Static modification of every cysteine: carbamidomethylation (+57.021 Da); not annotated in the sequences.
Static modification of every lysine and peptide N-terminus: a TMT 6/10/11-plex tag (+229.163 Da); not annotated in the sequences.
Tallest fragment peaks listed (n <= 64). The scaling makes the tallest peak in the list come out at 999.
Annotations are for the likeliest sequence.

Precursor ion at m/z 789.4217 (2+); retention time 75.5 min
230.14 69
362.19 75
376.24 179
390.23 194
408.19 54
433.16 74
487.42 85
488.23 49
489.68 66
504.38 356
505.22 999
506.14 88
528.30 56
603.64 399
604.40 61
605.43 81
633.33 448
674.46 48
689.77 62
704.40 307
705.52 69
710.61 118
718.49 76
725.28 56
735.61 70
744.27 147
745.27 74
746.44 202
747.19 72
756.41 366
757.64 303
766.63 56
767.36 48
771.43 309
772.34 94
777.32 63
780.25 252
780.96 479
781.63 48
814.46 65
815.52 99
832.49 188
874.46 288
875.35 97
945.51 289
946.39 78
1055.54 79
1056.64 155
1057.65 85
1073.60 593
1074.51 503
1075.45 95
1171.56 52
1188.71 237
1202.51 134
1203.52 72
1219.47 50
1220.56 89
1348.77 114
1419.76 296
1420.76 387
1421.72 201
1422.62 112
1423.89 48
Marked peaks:
362.19,a1
376.24,y1
390.23,b1
504.38,y2
505.22,b2
506.14,b2 iso1
528.30,y7-H2O^2
605.43,a3
633.33,y3 or b3
704.40,y4
705.52,y4 iso1
746.44,b4
780.25,parent-H2O^2
814.46,y5-H2O
815.52,y5-NH3
832.49,y5
874.46,b5
875.35,b5 iso1
945.51,y6 or b6
1055.54,y7-H2O
1056.64,y7-NH3
1057.65,y7-NH3 iso1
1073.60,y7
1171.56,y8-NH3
1188.71,y8
1202.51,b8
1203.52,b8 iso1
ID: CDQLQAEQK (prob. 0.99)
PTMs: only the fixed ones | Error: +0.2 ppm | Intensity explained: 52% | Backbone bonds with an ion: 6 of 8 | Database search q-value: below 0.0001 | Protein match: Tax1-binding protein 1 (TAX1BP1, Q86VP1) | Protein positions: 196-204 | Organism: Homo sapiens | Stretches of unproven order: Q3-L4, A6-E7

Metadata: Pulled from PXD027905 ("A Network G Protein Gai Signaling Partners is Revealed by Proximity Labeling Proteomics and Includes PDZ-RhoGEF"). The biological material was derived from Homo sapiens. The digesting enzyme was trypsin. Recorded with CID fragmentation (instrument: Orbitrap Fusion). MS2 resolution: low (0.5 m/z tolerance).